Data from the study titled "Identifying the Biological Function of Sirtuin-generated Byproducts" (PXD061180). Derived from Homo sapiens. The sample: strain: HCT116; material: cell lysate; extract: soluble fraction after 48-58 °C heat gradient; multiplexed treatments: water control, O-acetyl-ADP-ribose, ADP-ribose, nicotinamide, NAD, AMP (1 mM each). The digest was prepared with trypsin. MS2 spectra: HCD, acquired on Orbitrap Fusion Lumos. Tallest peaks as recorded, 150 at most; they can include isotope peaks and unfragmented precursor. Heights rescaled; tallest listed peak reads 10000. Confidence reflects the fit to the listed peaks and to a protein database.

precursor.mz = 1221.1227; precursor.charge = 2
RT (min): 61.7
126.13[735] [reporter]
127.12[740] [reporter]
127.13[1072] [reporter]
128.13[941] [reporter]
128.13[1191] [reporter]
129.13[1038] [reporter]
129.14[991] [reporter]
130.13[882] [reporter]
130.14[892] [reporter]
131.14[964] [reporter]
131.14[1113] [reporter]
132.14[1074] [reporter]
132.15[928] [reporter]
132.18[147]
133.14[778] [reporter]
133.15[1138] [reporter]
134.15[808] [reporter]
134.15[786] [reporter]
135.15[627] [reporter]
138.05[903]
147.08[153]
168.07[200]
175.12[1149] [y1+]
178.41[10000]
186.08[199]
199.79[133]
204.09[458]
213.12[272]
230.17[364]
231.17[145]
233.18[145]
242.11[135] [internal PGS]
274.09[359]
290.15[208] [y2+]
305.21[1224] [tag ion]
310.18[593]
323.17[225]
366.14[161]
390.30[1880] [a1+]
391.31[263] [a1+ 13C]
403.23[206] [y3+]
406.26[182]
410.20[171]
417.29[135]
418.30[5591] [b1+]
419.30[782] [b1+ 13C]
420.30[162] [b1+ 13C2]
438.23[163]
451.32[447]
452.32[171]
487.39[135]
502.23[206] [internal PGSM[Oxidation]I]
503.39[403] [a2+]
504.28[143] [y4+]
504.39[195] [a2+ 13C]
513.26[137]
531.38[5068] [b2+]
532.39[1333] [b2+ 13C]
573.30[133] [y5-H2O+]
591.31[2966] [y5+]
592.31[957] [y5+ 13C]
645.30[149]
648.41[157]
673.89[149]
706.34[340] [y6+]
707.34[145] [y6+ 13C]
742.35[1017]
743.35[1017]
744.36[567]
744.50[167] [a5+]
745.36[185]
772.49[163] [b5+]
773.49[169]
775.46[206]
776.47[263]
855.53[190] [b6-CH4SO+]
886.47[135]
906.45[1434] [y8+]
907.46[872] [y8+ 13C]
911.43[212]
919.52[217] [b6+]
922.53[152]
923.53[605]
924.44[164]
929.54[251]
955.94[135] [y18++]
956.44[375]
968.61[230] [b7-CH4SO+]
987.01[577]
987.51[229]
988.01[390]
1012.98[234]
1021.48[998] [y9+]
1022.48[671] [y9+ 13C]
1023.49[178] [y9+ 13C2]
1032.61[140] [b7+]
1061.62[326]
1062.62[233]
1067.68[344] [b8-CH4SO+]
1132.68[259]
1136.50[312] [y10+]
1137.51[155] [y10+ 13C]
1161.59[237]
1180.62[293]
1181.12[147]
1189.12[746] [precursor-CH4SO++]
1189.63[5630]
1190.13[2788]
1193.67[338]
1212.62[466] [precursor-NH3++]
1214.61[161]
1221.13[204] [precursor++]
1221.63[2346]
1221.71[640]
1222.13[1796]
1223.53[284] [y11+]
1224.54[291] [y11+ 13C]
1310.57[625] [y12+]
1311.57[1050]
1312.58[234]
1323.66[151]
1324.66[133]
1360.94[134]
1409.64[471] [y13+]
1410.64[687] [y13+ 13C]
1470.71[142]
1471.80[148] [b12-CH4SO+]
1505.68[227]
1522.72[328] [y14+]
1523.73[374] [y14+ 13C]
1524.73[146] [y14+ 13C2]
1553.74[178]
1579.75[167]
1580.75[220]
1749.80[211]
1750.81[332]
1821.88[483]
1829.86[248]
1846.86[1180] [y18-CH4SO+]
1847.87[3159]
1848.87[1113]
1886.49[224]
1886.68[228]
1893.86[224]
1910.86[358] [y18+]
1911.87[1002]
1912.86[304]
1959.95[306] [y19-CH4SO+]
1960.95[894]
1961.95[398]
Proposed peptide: [TMTpro]-ILPGSM[Oxidation]IVSSDDTVDSTIDR
Conf.: almost certain
Modified residues: a TMTpro tag on the N-terminus and oxidation on M6
Monoisotopic mass: 2440.2328 Da
Mass error: -0.8 ppm
Backbone bonds with an ion: 16 of 19
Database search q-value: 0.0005
Taxon: Homo sapiens
Neutral mass: 2440.231 Da